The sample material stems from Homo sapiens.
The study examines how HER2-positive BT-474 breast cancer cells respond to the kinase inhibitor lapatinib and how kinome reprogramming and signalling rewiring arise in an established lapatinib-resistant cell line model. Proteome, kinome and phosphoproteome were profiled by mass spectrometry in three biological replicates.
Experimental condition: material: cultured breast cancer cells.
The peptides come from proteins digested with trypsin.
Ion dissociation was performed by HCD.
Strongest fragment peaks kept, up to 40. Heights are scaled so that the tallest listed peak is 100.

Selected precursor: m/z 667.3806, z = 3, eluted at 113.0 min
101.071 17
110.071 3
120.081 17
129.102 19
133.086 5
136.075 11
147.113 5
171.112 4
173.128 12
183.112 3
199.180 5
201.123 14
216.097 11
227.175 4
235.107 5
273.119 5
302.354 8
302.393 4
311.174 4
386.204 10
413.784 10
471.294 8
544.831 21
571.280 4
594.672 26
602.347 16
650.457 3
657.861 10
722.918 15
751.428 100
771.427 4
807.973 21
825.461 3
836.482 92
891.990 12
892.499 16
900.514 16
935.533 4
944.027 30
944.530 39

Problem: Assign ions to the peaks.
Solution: {"413.784": "y7^2+", "471.294": "y8^2+", "544.831": "y9^2+", "602.347": "y10^2+", "722.918": "y12^2+", "751.428": "y13^2+", "807.973": "y14^2+", "836.482": "y15^2+", "900.514": "y16^2+", "944.027": "y17^2+", "201.123": "b2", "386.204": "b4", "657.861": "y11-NH3^2+", "891.990": "y16-NH3^2+", "183.112": "b2-H2O", "311.174": "b3-H2O", "173.128": "a2", "171.112": "internal GL", "199.180": "internal LI-CO", "216.097": "internal SQ", "227.175": "internal LI", "273.119": "internal SQG", "101.071": "imm Q", "120.081": "imm F", "892.499": "y16-NH3^2+ isotope", "944.530": "y17^2+ isotope"}

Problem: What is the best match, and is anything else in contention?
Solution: ISQGLGLQDFDLIRVIGR
Assignment confidence: 99%
Other contenders: none found

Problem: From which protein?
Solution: Protein kinase C zeta type (PRKCZ, Q05513), residues 243 to 260.

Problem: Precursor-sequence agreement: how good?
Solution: Since the calculated m/z is 667.3811, the error works out to -0.7 ppm.